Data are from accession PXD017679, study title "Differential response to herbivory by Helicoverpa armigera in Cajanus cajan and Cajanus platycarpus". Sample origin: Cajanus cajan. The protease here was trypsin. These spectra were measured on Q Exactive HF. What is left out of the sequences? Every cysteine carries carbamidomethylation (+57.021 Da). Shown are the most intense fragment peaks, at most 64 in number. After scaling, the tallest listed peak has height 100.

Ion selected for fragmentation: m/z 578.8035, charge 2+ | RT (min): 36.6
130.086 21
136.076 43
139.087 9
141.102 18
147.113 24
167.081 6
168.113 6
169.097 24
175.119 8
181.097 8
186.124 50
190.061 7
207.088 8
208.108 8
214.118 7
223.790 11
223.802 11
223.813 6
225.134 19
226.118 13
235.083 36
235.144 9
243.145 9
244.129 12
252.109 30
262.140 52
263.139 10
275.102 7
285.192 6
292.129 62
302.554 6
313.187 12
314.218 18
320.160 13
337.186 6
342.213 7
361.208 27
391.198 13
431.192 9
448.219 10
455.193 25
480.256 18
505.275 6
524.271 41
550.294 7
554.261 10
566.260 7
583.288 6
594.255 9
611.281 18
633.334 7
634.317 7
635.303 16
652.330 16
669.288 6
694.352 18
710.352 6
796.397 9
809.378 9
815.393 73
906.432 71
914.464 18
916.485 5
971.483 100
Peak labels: 130.086 is y1-NH3, 136.076 is immonium Y, 147.113 is y1, 168.113 is b2-H2O, 169.097 is b2-NH3, 186.124 is b2, 225.134 is b3-H2O, 226.118 is b3-NH3, 235.144 is VY-CO internal, 243.145 is b3, 244.129 is y2-H2O, 262.140 is y2, 263.139 is VY internal, 285.192 is KGV internal, 292.129 is YQ internal, 314.218 is a4, 320.160 is GVY internal, 342.213 is b4, 361.208 is y3, 391.198 is VYQ internal, 448.219 is GVYQ internal, 455.193 is YQY internal, 505.275 is b5, 524.271 is y4, 550.294 is y9^2, 554.261 is VYQY internal, 633.334 is b6, 634.317 is y5-H2O, 635.303 is y5-NH3, 652.330 is y5, 796.397 is b7, 815.393 is y6, 914.464 is y7, 971.483 is y8
Top hit: GKGVYQYVDK, probability 0.99
Mass error: +0.0 ppm | Backbone bonds with an ion: 9 of 9 | Organism: Cajanus cajan | Precursor neutral mass: 1155.592 Da | Stretches of unproven order: none